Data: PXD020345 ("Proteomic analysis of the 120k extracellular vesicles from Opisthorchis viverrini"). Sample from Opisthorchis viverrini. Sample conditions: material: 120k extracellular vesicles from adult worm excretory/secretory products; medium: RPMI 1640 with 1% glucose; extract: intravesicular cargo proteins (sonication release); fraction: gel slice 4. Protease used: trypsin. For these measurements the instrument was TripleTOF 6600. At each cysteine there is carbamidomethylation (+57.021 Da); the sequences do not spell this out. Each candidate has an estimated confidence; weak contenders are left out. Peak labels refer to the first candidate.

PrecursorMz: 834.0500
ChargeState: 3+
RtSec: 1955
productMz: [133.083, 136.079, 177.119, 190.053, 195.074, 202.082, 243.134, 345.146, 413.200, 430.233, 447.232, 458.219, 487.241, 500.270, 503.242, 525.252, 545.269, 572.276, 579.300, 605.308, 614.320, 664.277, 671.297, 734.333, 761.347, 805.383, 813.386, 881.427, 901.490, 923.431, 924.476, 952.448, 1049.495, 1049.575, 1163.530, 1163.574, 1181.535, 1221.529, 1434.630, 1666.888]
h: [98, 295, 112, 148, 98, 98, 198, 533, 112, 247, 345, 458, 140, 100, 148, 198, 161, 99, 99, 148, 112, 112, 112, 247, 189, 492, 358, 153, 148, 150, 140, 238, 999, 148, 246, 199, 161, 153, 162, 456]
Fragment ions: 1049.495 y10, 345.146 b3, 805.383 y8, 458.219 b4, 813.386 b8-H2O, 447.232 y4, 430.233 a4, 734.333 y7, 1163.530 y11, 952.448 y9, 525.252 y10 2+, 1434.630 b13-NH3, 545.269 b5, 605.308 y6, 500.270 y5-H2O, 202.082 internal SN
Proposed peptide: (ac)-TSNISQSALDDYNPFAESASANR
How sure: 0.90
Elemental formula: C104H158N30O42 | Cleavages seen: 10 of 22 | Species: Opisthorchis viverrini | Neutral mass: 2499.128 Da